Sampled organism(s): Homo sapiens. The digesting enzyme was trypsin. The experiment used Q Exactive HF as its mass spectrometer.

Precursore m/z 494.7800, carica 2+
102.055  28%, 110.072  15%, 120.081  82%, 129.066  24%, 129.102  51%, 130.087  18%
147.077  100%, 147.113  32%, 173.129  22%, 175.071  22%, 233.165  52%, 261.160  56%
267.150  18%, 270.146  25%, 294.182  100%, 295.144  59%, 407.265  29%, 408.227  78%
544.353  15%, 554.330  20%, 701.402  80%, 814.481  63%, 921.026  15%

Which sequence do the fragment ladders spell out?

Precursor (2+) at m/z 494.7800: neutral mass 987.545 Da.

y ions: C-terminus first, starting mass water plus a proton (19.018):
y1 147.113: +128.095 = K
y2 294.182: +147.069 = F
y3 407.265: +113.083 = L/I
y4 554.330: +147.065 = F
y5 701.402: +147.072 = F
y6 814.481: +113.079 = L/I
Last y ion to MH+: 174.07 = maybe S + S

These steps get as far as [174.07 Da]LFFLFK, leaving the gaps open. L stands for leucine or isoleucine, which have the same mass.

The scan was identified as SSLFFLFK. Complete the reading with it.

- SS: calculated 174.064, observed 174.07
Its calculated mass is 987.543 Da, and the precursor gives 987.545.

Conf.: near certain
Annotation: 120.081 F immonium, 129.102 y1-H2O, 130.087 y1-NH3, 147.077 a2, 147.113 y1, 175.071 b2, 233.165 LF-CO internal, 261.160 LF internal, 267.150 FF-CO internal, 270.146 b3-H2O, 294.182 y2, 295.144 FF internal, 407.265 y3, 408.227 LFF internal, 554.330 y4, 701.402 y5, 814.481 y6